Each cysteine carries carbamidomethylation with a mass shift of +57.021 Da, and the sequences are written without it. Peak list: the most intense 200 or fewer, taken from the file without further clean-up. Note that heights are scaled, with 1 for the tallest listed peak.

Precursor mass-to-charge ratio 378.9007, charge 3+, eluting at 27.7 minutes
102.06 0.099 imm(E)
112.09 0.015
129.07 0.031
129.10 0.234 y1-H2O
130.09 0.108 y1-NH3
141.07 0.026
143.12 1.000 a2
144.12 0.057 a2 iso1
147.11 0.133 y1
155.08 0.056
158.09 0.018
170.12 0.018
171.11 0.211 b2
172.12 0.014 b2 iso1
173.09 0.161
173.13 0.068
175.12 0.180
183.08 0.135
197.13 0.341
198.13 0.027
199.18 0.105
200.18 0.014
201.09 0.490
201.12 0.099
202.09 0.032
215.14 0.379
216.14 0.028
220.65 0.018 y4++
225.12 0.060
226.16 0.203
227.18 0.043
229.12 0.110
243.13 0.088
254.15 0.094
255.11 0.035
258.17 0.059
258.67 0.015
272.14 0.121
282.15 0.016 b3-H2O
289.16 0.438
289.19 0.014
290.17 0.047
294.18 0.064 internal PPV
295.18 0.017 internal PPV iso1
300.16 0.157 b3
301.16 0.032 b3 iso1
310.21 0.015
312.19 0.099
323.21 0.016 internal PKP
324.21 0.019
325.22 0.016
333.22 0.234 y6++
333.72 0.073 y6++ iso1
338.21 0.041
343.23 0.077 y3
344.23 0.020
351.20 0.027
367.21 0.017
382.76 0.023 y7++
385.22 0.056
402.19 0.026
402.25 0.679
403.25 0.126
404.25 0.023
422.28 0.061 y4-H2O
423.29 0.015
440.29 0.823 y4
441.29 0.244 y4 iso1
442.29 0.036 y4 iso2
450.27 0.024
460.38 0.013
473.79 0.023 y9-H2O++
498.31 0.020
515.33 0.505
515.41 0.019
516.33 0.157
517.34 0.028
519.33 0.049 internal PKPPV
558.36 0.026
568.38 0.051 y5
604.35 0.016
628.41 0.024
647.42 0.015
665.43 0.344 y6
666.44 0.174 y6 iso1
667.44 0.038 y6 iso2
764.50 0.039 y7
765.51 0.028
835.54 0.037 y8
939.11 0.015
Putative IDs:
* AVEAVPKPPVK | 0.99
Elemental formula: C53H91N13O14
Precursor mass error: -0.5 ppm
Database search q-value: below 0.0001

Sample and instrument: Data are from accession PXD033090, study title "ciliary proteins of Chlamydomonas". Organism(s): Chlamydomonas reinhardtii. The sample: strain: 21gr (CC-1690, mt+); genotype: wild type; material: cilia. Cleavage enzyme: trypsin. The fragmentation method was HCD, and the measurements were made on Q Exactive HF.